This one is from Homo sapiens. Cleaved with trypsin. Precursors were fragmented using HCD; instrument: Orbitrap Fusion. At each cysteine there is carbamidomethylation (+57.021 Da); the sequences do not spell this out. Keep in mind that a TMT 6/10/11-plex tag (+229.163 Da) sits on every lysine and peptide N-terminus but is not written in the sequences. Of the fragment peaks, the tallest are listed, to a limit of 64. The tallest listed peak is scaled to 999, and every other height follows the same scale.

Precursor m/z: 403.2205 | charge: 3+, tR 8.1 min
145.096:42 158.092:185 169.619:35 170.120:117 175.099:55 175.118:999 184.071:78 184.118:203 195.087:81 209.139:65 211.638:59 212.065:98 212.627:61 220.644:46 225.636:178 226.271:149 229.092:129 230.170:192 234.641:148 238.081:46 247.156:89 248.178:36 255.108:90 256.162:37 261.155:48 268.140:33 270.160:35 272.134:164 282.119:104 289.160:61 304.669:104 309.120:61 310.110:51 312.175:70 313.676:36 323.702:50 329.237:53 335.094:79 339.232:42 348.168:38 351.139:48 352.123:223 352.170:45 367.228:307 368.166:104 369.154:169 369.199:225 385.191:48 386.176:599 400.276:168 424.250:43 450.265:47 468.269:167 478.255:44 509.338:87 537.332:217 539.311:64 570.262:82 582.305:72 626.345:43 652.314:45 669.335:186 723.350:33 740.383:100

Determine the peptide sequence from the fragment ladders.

Since the precursor at m/z 403.2205 has charge 3+, its neutral mass is 1206.640 Da.

y series read C-terminus first; origin at water plus a proton (19.018):
y1 175.118: +156.100 = R
y2 312.175: +137.057 = H
y3 369.199: +57.024 = G
y5 582.305: +213.106 = tentatively G + R, or N + V, order unknown
y6 669.335: +87.030 = S
Last y ion to whole peptide (MH+): 538.31 = unidentified residues

b ladder (N-terminus first), start = proton (1.007):
b1 367.228: +366.221 = H with the terminal +229.16
b2 468.269: +101.041 = T
b3 539.311: +71.042 = A
b4 626.345: +87.034 = S
b5 740.383: +114.038 = N

Joining the ladders at b 740.383 and y 369.199: 99.07 = V

HTASNVGHR, calculated mass 1206.642 Da, is the peptide that was matched.

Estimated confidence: 99%
Peak annotations: 175.118 -> y1+ +R | 312.175 -> y2+ +H | 369.199 -> y3+ +G | 582.305 -> y5+ +NV | 669.335 -> y6+ +S | 367.228 -> b1+ +H | 184.118 -> b1++ | 468.269 -> b2+ +T | 234.641 -> b2++ | 539.311 -> b3+ +A | 270.160 -> b3++ | 626.345 -> b4+ +S | 313.676 -> b4++ | 740.383 -> b5+ +N | 158.092 -> y1-NH3+ | 352.170 -> y3-NH3+ | 652.314 -> y6-NH3+ | 450.265 -> b2-H2O+ | 225.636 -> b2-H2O++ | 261.155 -> b3-H2O++ | 304.669 -> b4-H2O++ | 723.350 -> b5-NH3+ | 339.232 -> a1+ | 195.087 -> int. GH | 230.170 -> intact tag